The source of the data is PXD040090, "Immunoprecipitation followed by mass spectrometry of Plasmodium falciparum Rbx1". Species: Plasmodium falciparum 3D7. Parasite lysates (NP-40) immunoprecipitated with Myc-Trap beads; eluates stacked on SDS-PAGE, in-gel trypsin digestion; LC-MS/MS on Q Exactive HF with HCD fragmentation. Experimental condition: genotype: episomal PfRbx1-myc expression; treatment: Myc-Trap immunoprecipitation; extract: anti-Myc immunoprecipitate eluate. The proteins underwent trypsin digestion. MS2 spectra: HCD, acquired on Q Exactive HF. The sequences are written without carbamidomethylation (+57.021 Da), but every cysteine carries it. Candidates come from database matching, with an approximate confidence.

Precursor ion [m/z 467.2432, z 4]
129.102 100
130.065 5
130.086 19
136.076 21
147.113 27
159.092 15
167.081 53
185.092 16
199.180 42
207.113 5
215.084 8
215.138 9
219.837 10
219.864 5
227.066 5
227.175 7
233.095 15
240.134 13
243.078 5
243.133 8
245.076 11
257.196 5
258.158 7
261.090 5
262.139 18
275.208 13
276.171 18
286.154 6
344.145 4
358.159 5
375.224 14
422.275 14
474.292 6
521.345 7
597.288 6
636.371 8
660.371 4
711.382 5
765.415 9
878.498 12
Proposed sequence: LIEMEDEKLEDVFKK
P(correct): 99%
PTMs: none | Elemental formula: C83H136N18O28S | Precursor error: -3.0 ppm | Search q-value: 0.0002 | Protein: Vesicle-fusing ATPase (PF3D7_0303000, O77313) | Protein's organism: Plasmodium falciparum
Annotation: y1-H2O+ = 129.102, y1-NH3+ = 130.086, y1+ = 147.113, a2+ = 199.180, b2+ = 227.175, y2-H2O+ = 257.196, y2+ = 275.208, int(EDV) = 344.145, int(LED) = 358.159, y3+ = 422.275, y4+ = 521.345, y5+ = 636.371, y6+ = 765.415, y7+ = 878.498